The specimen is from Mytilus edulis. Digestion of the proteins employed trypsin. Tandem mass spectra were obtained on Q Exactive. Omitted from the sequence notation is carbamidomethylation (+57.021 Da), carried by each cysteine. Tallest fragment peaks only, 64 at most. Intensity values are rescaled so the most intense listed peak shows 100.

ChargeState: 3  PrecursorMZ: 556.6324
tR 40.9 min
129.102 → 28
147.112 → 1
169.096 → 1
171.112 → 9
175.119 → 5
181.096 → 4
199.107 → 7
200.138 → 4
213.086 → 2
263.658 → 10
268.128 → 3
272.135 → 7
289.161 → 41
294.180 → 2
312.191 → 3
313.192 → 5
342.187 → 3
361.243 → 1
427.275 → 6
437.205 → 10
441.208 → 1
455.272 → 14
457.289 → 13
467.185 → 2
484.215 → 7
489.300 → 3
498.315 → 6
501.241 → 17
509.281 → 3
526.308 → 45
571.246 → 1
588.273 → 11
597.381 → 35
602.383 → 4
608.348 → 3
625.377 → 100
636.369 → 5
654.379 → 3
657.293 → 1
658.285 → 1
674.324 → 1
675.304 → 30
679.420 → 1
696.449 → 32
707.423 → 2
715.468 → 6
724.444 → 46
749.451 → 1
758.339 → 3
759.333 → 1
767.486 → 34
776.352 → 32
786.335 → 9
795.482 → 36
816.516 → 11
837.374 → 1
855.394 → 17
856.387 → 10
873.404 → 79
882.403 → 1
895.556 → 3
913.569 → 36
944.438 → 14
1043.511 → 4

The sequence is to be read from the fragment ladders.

The precursor at m/z 556.6324, charge 3+, has a neutral mass of 1666.875 Da.

Series: y; read from: C-terminus; start: water plus a proton (19.018):
y1 175.119: +156.101 = R
y2 289.161: +114.042 = N
y4 501.241: +212.080 = a gap that may be D + P (this step gives no order)
y5 588.273: +87.032 = S
y6 675.304: +87.031 = S
y7 776.352: +101.048 = T
y8 873.404: +97.052 = P
y9 944.438: +71.034 = A
y10 1043.511: +99.073 = V
From the last y ion up to MH+: 624.37 = residues not identified by this step

b ions read from the N-terminal end; the starting point is a proton (1.007):
b 342.187: +341.180 = residues not identified by this step
b 455.272: +113.085 = L/I
b 526.308: +71.036 = A
b 625.377: +99.069 = V
b 724.444: +99.067 = V
b 795.482: +71.038 = A

Together the steps give <341.180>LAVVAPTSS<212.080>NR, with each open stretch written as its mass. L is written for L/I.

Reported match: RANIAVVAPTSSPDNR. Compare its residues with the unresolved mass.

The gap of 341.180 is RAN, calculated 341.181.
The gap of 212.080 is PD, calculated 212.080.
The peptide's calculated mass is 1666.875 Da.

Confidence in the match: 99%
Ion assignments: 169.096: int. AP | 171.112: int. AV | 175.119: y1 | 181.096: int. PT-H2O | 199.107: int. PT | 213.086: int. PD | 263.658: b5++ | 272.135: y2-NH3 | 289.161: y2 | 313.192: b6++ | 342.187: b3 | 427.275: a4 | 437.205: y8++ | 455.272: b4 | 484.215: y4-NH3 | 498.315: a5 | 501.241: y4 | 509.281: b5-NH3 | 526.308: b5 | 571.246: y5-NH3 | 588.273: y5 | 597.381: a6 | 608.348: b6-NH3 | 625.377: b6 | 657.293: y6-H2O | 675.304: y6 | 696.449: a7 | 707.423: b7-NH3 | 724.444: b7 | 758.339: y7-H2O | 767.486: a8 | 776.352: y7 | 795.482: b8 | 855.394: y8-H2O | 873.404: y8 | 944.438: y9 | 1043.511: y10
Apparently also in the isolation window: AKPTLLQTIK (2+, m/z 556.86): 147.112: y1 | 200.138: b2 | 361.243: y3 | 489.300: y4 | 602.383: y5 | 715.468: y6 | 816.516: y7 | 913.569: y8